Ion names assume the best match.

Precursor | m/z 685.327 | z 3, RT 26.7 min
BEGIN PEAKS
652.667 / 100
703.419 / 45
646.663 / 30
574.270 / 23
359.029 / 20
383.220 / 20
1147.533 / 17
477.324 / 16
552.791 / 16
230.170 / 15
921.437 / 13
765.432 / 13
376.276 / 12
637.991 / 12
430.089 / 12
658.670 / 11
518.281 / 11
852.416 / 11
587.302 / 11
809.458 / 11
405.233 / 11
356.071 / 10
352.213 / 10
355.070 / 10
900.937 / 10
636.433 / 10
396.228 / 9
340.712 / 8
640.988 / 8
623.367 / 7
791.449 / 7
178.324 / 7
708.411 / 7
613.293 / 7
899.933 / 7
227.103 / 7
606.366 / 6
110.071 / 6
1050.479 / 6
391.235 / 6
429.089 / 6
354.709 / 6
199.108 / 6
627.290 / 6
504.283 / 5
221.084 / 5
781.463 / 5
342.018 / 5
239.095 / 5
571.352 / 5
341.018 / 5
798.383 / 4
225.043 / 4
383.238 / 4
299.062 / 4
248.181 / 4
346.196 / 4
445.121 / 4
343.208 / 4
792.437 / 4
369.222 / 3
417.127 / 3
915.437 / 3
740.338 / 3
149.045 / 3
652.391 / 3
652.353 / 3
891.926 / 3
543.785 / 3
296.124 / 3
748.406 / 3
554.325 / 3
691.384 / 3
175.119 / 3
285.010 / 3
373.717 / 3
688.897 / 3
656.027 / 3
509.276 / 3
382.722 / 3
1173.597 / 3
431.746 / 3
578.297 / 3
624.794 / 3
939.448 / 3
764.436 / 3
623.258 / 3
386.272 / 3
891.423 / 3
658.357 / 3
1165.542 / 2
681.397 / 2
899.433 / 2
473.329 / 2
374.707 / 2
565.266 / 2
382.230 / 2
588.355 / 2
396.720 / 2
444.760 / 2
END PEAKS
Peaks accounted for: 376.28 (y1 +K(+229.16)) | 477.32 (y2 +T) | 606.37 (y3 +E) | 703.42 (y4 +P) | 352.21 (y4++) | 852.42 (y5 +C(+45.99)) | 623.26 (y8++ +PES(+79.97)) | 386.27 (b1 +(+229.16)-R) | 571.35 (b3 +AN) | 708.41 (b4 +H) | 354.71 (b4++) | 809.46 (b5 +T) | 405.23 (b5++) | 518.28 (b7++ +PE) | 588.36 (y3-H2O) | 343.21 (y4-H2O++) | 921.44 (y6-H3PO4) | 1050.48 (y7-H3PO4) | 1147.53 (y8-H3PO4) | 574.27 (y8-H3PO4++) | 624.79 (y9-H3PO4++) | 554.33 (b3-NH3) | 691.38 (b4-NH3) | 346.20 (b4-NH3++) | 791.45 (b5-H2O) | 792.44 (b5-NH3) | 396.23 (b5-H2O++) | 396.72 (b5-NH3++) | 509.28 (b7-H2O++) | 552.79 (b8-H3PO4++) | 627.29 (b9-H3PO4++) | 740.34 (b11-H3PO4++) | 781.46 (a5) | 652.67 (precursor-H3PO4+++) | 199.11 (int TP) | 227.10 (int PE) | 110.07 (Imm-H) | 230.17 (tag ion)
Shortlist: {"(+229.16)-RANHTPES(+79.97)C(+45.99)PETK(+229.16)": 0.99}
Mods: a TMT 6/10/11-plex tag on the N-terminus, phosphorylation on S8, methylthio (MMTS) blocking on C9 and a TMT 6/10/11-plex tag on K13 | Bond coverage: 10 of 12 | Protein match: Titin (Ttn, A2ASS6) | Residues: 18950-18962 | Taxon: Mus musculus | Order not fixed by the main ion series: A2-N3, P6-E7

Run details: Species: Mus musculus. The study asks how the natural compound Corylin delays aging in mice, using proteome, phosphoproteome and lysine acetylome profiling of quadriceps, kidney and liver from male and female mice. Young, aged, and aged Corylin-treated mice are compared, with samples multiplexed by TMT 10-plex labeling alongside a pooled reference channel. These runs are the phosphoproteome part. The sample: strain: C57BL/6J; material: quadriceps muscle; extract: TiO2 phosphopeptide enrichment (acetyl-lysine flow-through); sex: male; mixed groups: young, aged, aged + Corylin, pooled reference. For digestion, trypsin was used. Spectrometer: Orbitrap Fusion Lumos.